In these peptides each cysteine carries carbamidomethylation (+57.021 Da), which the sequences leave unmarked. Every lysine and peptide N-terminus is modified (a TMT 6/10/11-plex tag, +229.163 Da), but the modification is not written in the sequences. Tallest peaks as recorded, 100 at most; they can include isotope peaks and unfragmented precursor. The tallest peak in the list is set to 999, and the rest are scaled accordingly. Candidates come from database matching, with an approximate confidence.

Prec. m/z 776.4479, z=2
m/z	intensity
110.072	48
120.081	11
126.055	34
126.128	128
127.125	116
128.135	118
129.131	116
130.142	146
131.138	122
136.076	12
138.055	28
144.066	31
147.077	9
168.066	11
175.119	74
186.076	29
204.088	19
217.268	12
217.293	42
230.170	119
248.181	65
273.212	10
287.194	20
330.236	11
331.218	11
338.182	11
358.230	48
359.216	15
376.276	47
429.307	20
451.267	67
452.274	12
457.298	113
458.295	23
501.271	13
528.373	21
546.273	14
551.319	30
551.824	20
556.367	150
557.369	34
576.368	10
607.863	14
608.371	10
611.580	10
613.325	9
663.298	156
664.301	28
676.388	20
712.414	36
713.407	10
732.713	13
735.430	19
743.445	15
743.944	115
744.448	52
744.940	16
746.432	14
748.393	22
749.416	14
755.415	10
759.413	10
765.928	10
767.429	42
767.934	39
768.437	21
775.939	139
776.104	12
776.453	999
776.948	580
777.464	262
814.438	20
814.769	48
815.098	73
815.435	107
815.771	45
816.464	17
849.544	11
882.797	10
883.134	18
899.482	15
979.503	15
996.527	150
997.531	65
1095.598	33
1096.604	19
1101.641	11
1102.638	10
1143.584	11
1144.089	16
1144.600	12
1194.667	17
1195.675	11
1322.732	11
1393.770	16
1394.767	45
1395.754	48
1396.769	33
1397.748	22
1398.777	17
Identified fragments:
* 110.072 = immonium H
* 126.128 = reporter ion
* 127.125 = reporter ion
* 128.135 = reporter ion
* 129.131 = reporter ion
* 130.142 = reporter ion
* 131.138 = reporter ion
* 136.076 = immonium Y
* 175.119 = y1
* 230.170 = cleaved tag
* 287.194 = b1
* 330.236 = a2
* 338.182 = y2
* 358.230 = b2
* 429.307 = a3
* 451.267 = y3
* 452.274 = y3 13C
* 457.298 = b3
* 528.373 = a4
* 551.319 = b9(2+)
* 551.824 = b9(2+) 13C
* 556.367 = b4
* 557.369 = b4 13C
* 607.863 = b10(2+)
* 608.371 = b10(2+) 13C
* 767.429 = parent-H2O(2+)
* 767.934 = parent-H2O(2+) 13C
* 768.437 = parent-H2O(2+) 13C2
* 776.453 = parent(2+)
* 776.948 = parent(2+) 13C
* 849.544 = b7
* 899.482 = y7
* 979.503 = y8-NH3
* 996.527 = y8
* 997.531 = y8 13C
* 1095.598 = y9
* 1096.604 = y9 13C
* 1101.641 = b9
* 1102.638 = b9 13C
* 1194.667 = y10
* 1195.675 = y10 13C
Peptide: GAVVPPVHDIYR
Confidence in the match: firm
Alternative assignments: n/a
Modified residues: only the fixed ones | Chemical formula: C69[13C]4H115N18[15N]O18 | Mass error: +2.6 ppm | Matched intensity: 64% | Backbone bonds with an ion: 9 of 11 | Source protein: Cleavage stimulation factor subunit 3 (Cstf3, F1M4W7) | Observed mass: 1550.881 Da

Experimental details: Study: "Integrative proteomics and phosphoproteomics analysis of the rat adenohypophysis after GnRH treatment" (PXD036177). organism=Rattus norvegicus. Experimental condition: material: adenohypophysis; multiplexed conditions: negative control and GnRH (gonadorelin) treated. Digestion protease: trypsin. The peptide ions were fragmented by HCD; the mass spectrometer was Q Exactive HF.